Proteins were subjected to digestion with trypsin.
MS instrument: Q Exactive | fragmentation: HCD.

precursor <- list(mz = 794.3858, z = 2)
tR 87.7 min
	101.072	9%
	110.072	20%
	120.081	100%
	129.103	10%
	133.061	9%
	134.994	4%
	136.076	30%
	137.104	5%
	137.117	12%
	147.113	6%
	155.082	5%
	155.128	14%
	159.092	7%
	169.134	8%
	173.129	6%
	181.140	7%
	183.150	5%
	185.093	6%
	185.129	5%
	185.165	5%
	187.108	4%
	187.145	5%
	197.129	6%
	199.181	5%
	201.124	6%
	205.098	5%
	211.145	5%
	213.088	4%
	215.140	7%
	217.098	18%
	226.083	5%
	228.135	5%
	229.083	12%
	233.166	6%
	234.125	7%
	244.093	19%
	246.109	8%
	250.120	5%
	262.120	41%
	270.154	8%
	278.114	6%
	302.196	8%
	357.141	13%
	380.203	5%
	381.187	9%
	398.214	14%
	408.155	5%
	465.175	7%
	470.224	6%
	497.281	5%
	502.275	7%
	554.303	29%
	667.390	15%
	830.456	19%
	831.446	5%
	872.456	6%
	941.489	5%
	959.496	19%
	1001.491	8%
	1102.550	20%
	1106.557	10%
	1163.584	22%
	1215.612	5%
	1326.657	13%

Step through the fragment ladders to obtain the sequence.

With a charge of 2+, the precursor at m/z 794.3858 amounts to 1586.757 Da as a neutral molecule.

Take water plus a proton (19.018) as the start and read the y series from the C-terminus:
y1 155.128: +136.110 = K(+8.01)
y2 270.154: +115.026 = D
y3 398.214: +128.060 = Q
y4 497.281: +99.067 = V
y5 554.303: +57.022 = G
y6 667.390: +113.087 = L/I
y7 830.456: +163.066 = Y
y8 959.496: +129.040 = E
y9 1106.557: +147.061 = F
y10 1163.584: +57.027 = G
y11 1326.657: +163.073 = Y
MH+ minus the last y ion: 261.11 = possibly F + N

Putting the steps together: (261.11 Da)YGFEYLGVQDK[Label:13C(6)15N(2)]. This is not a full sequence. Each L may be isoleucine.

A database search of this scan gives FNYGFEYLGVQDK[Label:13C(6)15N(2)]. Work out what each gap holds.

FN weighs 261.111, for the gap of 261.11.
The peptide's calculated mass is 1586.750 Da.

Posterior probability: 0.99
Peaks accounted for: 155.128 [y1]; 270.154 [y2]; 398.214 [y3]; 497.281 [y4]; 554.303 [y5]; 667.390 [y6]; 830.456 [y7]; 959.496 [y8]; 1106.557 [y9]; 1163.584 [y10]; 1326.657 [y11]; 262.120 [b2]; 137.117 [y1-H2O]; 380.203 [y3-H2O]; 381.187 [y3-NH3]; 941.489 [y8-H2O]; 408.155 [b3-NH3]; 465.175 [b4-NH3]; 234.125 [a2]; 205.098 [internal-GF]; 228.135 [internal-VQ]; 244.093 [internal-QD]; 250.120 [internal-NY-CO]; 278.114 [internal-NY]; 101.072 [Q immonium]; 120.081 [F immonium]; 136.076 [Y immonium]